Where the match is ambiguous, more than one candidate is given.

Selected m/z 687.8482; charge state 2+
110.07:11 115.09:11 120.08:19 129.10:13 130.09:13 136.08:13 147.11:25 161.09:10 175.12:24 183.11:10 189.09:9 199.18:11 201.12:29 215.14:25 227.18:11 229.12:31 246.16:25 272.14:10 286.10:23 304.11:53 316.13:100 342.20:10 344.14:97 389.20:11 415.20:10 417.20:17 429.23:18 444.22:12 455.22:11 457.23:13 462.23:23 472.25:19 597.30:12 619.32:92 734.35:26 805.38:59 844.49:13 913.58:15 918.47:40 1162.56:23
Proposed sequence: LDDLLADFPEAR - firm, 99%
PTMs: none | Chemical formula: C61H95N15O21 | Error: -0.6 ppm | Share of listed intensity explained: 54% | Observed mass: 1373.682 Da
Assigned peaks:
120.08 F immonium
175.12 y1
199.18 int. LL-28
201.12 a2
227.18 int. LL
229.12 b2
246.16 y2
342.20 int. DLL
344.14 b3
429.23 a4
455.22 y4-17
457.23 b4
472.25 y4
619.32 y5
734.35 y6
805.38 y7
918.47 y8

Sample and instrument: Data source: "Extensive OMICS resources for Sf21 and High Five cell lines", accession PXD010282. Species listed for the study: Spodoptera frugiperda and Trichoplusia ni. Experimental condition: strain: Sf21; material: cells; extract: tryptic peptides, high pH reversed-phase prefractionated; method: MaxQuant Andromeda peak list, HCD FTMS. Digestion: trypsin. Multiply charged fragments may be listed at their singly charged m/z, since the data were charge-deconvoluted.